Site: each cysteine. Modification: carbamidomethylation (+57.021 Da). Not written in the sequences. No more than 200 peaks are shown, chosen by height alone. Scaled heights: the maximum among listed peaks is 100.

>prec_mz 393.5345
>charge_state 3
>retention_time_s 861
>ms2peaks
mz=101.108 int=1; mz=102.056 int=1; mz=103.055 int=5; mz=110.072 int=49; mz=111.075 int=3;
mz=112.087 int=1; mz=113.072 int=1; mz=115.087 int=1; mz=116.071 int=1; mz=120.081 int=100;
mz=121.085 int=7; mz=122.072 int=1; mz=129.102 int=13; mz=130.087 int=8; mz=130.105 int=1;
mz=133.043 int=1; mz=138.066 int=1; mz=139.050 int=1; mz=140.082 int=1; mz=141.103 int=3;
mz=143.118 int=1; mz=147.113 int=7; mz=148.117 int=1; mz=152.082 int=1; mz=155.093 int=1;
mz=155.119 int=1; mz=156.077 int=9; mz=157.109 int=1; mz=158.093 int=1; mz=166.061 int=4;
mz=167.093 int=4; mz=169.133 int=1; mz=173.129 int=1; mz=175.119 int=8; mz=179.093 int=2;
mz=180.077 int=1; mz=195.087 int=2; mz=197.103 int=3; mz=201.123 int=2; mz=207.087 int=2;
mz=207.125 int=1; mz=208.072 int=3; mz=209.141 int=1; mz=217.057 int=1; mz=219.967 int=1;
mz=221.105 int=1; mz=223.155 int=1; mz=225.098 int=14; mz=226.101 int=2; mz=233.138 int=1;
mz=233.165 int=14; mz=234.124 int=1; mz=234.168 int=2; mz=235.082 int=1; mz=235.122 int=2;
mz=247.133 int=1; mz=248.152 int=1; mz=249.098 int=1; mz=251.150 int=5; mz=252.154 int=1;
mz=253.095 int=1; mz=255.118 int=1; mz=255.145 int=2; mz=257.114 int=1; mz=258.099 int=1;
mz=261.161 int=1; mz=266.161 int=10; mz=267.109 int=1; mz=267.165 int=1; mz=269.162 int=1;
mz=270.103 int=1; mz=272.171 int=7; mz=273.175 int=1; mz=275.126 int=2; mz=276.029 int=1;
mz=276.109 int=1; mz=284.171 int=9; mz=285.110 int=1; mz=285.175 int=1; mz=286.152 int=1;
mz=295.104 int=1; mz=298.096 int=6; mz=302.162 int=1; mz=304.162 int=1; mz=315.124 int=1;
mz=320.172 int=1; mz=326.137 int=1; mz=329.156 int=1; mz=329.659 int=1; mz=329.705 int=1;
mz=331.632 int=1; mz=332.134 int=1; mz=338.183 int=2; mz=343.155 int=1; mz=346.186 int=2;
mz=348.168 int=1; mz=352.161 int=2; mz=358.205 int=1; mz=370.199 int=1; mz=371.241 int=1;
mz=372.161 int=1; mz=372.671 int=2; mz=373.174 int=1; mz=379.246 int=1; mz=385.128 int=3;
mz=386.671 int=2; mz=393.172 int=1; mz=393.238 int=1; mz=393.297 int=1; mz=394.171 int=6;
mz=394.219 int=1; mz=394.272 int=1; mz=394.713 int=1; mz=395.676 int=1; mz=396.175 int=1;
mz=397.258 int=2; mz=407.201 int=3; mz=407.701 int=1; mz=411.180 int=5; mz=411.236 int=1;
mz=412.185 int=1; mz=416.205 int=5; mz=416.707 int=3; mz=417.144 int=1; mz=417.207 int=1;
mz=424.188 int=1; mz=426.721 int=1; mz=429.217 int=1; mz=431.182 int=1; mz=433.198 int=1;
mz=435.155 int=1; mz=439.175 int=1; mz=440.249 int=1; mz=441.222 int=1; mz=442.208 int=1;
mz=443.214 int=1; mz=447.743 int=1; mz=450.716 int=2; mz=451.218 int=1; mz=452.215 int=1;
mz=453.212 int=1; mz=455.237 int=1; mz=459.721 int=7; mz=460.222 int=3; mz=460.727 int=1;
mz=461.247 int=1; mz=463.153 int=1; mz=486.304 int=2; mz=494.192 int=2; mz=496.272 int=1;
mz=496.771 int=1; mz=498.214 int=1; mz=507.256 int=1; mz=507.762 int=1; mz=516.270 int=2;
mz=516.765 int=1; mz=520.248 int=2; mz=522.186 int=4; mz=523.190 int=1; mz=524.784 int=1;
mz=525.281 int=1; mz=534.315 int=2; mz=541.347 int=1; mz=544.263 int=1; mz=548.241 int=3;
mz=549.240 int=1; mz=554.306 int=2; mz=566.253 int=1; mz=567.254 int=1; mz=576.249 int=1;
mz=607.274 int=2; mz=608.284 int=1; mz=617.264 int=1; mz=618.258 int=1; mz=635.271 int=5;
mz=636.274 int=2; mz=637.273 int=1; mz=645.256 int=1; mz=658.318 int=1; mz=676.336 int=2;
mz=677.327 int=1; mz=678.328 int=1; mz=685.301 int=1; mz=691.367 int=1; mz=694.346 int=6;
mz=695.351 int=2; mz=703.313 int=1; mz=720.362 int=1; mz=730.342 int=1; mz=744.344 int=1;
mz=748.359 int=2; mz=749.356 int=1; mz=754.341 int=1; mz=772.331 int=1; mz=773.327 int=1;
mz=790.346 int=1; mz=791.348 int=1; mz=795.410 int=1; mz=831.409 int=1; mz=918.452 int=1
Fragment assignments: 147.113 [y1 +K], 284.171 [y2 +H], 397.258 [y3 +I], 534.315 [y4 +H], 694.346 [y5 +C], 831.409 [y6 +H], 416.205 [y6^2], 918.452 [y7 +S], 459.721 [y7^2], 516.270 [y8^2 +L], 261.161 [b2 +FL], 129.102 [y1-H2O], 130.087 [y1-NH3], 266.161 [y2-H2O], 379.246 [y3-H2O], 677.327 [y5-NH3], 450.716 [y7-H2O^2], 507.256 [y8-H2O^2], 234.124 [b4-H2O^2], 233.165 [a2], 173.129 [int. LS-CO], 197.103 [int. SH-CO], 201.123 [int. LS], 207.087 [int. SH-H2O], 223.155 [int. HI-CO], 225.098 [int. SH], 251.150 [int. HI], 270.103 [int. HC-CO], 298.096 [int. HC], 320.172 [int. LSH-H2O], 338.183 [int. LSH], 385.128 [int. SHC], 411.180 [int. CHI], 435.155 [int. HCH], 498.214 [int. LSHC], 522.186 [int. SHCH], 548.241 [int. HCHI], 101.108 [Imm-K], 110.072 [Imm-H], 120.081 [Imm-F], 133.043 [Imm-C(cam)], 111.075 [Imm-H 13C], 121.085 [Imm-F 13C], 130.105 [y1-H2O 13C], 148.117 [y1 13C], 226.101 [int. SH 13C], 234.168 [a2 13C], 252.154 [int. HI 13C], 267.165 [y2-H2O 13C], 285.175 [y2 13C], 412.185 [int. CHI 13C], 416.707 [y6^2 13C], 417.207 [y6^2 13C2], 451.218 [y7-H2O^2 13C], 460.222 [y7^2 13C], 460.727 [y7^2 13C2], 507.762 [y8-H2O^2 13C], 523.190 [int. SHCH 13C], 549.240 [int. HCHI 13C], 678.328 [y5-NH3 13C], 695.351 [y5 13C]
Peptide: FLSHCHIHK (confident)
Modified residues: only the fixed ones | Chemical formula: C53H79N17O12S | Monoisotopic mass: 1177.5815 Da | Mass error: +0.2 ppm | Intensity explained: 65% | Precursor neutral mass: 1177.582 Da | Cleavage: one end was not made by the enzyme | Stretches of unproven order: none

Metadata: Proteins were cut into peptides with trypsin. Which instrument and fragmentation? Q Exactive HF and HCD.